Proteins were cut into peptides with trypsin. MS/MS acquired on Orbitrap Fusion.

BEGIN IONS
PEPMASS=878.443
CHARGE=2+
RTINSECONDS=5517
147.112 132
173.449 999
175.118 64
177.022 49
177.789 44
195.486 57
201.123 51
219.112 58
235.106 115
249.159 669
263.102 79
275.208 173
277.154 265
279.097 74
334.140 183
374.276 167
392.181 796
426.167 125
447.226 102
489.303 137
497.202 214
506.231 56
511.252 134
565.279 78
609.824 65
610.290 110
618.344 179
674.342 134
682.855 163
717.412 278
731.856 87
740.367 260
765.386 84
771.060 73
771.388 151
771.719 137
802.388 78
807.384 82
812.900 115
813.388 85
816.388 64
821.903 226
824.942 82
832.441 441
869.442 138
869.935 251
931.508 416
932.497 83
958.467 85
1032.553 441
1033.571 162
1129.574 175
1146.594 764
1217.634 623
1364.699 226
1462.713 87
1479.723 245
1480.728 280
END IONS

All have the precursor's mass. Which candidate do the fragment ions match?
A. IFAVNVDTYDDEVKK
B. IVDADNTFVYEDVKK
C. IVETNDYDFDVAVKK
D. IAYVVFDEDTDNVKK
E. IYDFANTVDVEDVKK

IYDFANTVDVEDVKK, listed as E. Totals of matched b and y ions: 5 for A, 6 for B, 4 for C, 4 for D and 19 for E.

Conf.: very high
Annotated peaks: 147.112 (y_1) | 201.123 (internal TV) | 219.112 (internal FA) | 235.106 (internal DF-CO) | 249.159 (a_2) | 263.102 (internal DF) | 275.208 (y_2) | 277.154 (b_2) | 279.097 (internal YD) | 334.140 (internal DFA) | 374.276 (y_3) | 392.181 (b_3) | 426.167 (internal YDF) | 489.303 (y_4) | 497.202 (internal YDFA) | 610.290 (b_5) | 618.344 (y_5) | 674.342 (y_12-NH3^2) | 682.855 (y_12^2) | 717.412 (y_6) | 731.856 (y_13-NH3^2) | 740.367 (y_13^2) | 812.900 (y_14-H2O^2) | 813.388 (y_14-NH3^2) | 821.903 (y_14^2) | 832.441 (y_7) | 869.442 (parent-H2O^2) | 869.935 (parent-NH3^2) | 931.508 (y_8) | 1032.553 (y_9) | 1129.574 (y_10-NH3) | 1146.594 (y_10) | 1217.634 (y_11) | 1364.699 (y_12) | 1462.713 (y_13-NH3) | 1479.723 (y_13) | 1480.728 (y_13 13C)